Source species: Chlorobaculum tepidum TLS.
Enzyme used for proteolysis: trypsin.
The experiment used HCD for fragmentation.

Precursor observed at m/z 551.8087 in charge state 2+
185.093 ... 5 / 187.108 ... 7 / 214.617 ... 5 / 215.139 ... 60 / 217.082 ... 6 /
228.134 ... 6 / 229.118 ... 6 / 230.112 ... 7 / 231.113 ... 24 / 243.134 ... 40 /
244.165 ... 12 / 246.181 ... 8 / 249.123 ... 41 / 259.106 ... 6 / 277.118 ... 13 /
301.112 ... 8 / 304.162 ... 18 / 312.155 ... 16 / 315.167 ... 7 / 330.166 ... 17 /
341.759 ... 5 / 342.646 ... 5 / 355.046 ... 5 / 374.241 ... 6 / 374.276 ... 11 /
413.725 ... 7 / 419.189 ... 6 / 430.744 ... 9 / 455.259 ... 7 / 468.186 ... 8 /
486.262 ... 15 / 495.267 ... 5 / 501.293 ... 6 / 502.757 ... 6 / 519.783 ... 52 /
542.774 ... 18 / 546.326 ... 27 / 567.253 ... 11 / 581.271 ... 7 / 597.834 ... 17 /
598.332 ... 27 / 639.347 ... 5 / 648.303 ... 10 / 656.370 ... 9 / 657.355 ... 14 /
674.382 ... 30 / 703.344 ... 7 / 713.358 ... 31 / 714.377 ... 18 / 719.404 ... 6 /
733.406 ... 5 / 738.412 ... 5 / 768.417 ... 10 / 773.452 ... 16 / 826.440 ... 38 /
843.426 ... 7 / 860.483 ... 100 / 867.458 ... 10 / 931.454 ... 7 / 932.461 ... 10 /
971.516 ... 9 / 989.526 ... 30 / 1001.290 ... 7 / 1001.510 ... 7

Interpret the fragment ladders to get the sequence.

Precursor m/z 551.8087 at 2+ works out to 1101.603 Da neutral mass.

y series, C-terminal end first, starting from the mass of water plus a proton (19.018):
y2 246.181: +227.163 = a gap consistent with K + V
y3 374.276: +128.095 = K
y5 546.326: +172.050 = a gap consistent with D + G
y6 674.382: +128.056 = Q
y7 773.452: +99.070 = V
y8 860.483: +87.031 = S
y9 989.526: +129.043 = E
Beyond the last y ion, up to the whole peptide (MH+): 113.08 = L/I

b series from the N-terminal end, starting value H+ (1.007):
b2 243.134: +242.127 = a gap consistent with E + L/I, or K + N
b3 330.166: +87.032 = S

These steps get as far as LESVQ[gap 172.050]K[gap 227.163], leaving the gaps open. L = Leu or Ile.

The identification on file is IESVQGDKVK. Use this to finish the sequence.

GD accounts for the 172.050 gap (calc. 172.048).
VK accounts for the 227.163 gap (calc. 227.163).
The whole peptide comes to 1101.603 Da, against 1101.603 measured.

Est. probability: 99%
Fragment ions: y2 246.181, y3 374.276, y5 546.326, y6 674.382, y7 773.452, y8 860.483, y8^2 430.744, y9 989.526, y9^2 495.267, b2 243.134, b3 330.166, y6-H2O 656.370, y6-NH3 657.355, y9-H2O 971.516, y9-H2O^2 486.262, b3-H2O 312.155, a2 215.139, int(SV) 187.108, int(ES) 217.082, int(VQ) 228.134, int(QGD) 301.112, int(SVQ) 315.167